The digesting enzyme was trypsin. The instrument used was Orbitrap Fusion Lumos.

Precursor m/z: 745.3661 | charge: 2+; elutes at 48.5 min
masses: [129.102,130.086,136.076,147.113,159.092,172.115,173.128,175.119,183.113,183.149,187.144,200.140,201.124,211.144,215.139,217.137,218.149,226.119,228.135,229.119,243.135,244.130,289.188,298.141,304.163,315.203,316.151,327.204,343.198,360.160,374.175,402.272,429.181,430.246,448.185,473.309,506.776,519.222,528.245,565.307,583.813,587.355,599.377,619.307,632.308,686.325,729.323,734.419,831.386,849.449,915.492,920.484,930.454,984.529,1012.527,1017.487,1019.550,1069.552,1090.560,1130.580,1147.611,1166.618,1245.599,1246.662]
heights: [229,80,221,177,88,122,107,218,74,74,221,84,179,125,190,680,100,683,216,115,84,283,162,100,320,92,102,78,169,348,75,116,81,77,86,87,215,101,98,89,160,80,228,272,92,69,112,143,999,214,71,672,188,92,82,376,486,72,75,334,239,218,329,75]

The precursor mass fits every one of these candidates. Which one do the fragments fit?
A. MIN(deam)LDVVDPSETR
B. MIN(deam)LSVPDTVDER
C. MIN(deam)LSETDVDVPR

B (MIN(deam)LSVPDTVDER). Ion types: b and y; matched: 5 for A, 9 for B and 6 for C.

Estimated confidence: 0.99
Peak annotations:
175.119  y1
304.163  y2
619.307  y5
831.386  y7
930.454  y8
1017.487  y9
1130.580  y10
1245.599  y11
360.160  b3
217.137  a2
298.141  int. N(deam)LS-H2O
316.151  int. N(deam)LS